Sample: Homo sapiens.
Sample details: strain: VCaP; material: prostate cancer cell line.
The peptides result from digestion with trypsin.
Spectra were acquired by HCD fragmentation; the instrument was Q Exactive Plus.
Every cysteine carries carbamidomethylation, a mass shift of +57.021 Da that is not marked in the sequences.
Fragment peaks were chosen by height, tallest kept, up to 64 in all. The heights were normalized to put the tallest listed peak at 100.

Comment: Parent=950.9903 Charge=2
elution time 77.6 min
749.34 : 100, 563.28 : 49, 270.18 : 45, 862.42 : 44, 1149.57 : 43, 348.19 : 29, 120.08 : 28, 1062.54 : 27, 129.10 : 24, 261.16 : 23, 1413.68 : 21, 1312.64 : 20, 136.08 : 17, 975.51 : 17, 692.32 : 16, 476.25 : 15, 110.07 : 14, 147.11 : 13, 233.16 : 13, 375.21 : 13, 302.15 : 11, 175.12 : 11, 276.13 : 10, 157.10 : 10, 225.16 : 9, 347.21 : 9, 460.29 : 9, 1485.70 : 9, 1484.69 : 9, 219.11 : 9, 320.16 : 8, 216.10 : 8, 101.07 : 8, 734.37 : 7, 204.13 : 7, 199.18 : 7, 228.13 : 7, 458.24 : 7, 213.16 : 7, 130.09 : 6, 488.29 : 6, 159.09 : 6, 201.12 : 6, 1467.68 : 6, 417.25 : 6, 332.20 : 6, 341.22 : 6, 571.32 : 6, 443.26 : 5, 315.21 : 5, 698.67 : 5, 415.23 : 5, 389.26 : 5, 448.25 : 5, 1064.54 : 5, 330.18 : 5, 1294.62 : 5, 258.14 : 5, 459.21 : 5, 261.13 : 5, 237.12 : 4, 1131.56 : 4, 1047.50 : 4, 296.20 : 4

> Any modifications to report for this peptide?
None.

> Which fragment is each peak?
147.11 y1; 204.13 y2; 261.16 y3; 348.19 y4; 476.25 y5; 563.28 y6; 692.32 y7; 749.34 y8; 862.42 y9; 975.51 y10; 1062.54 y11; 1149.57 y12; 1312.64 y13; 1413.68 y14; 157.10 b2; 270.18 b3; 417.25 b4; 488.29 b5; 130.09 y1-NH3; 330.18 y4-H2O; 458.24 y5-H2O; 459.21 y5-NH3; 1131.56 y12-H2O; 1294.62 y13-H2O; 1467.68 y15-NH3; 571.32 b6-H2O; 129.10 a2; 389.26 a4; 460.29 a5; 201.12 int(SL); 213.16 int(VI); 216.10 int(SQ); 219.11 int(FA); 302.15 int(FAT-H2O); 320.16 int(FAT); 332.20 int(IFA); 101.07 Q immonium; 120.08 F immonium; 136.08 Y immonium

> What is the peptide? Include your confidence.
GVIFATYSSLIGESQSGGK (very strong, 99%)

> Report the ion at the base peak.
For m/z 749.34, the assignment is y8: the last 8 residues (GESQSGGK), charge 1+.

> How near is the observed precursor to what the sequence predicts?
The error is +4.3 ppm relative to the theoretical m/z of 950.9862.

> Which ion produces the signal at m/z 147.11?
The ion y1 gives the peak at m/z 147.11; it corresponds to the last residue (K), charge 1+.

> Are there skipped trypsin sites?
Zero missed sites.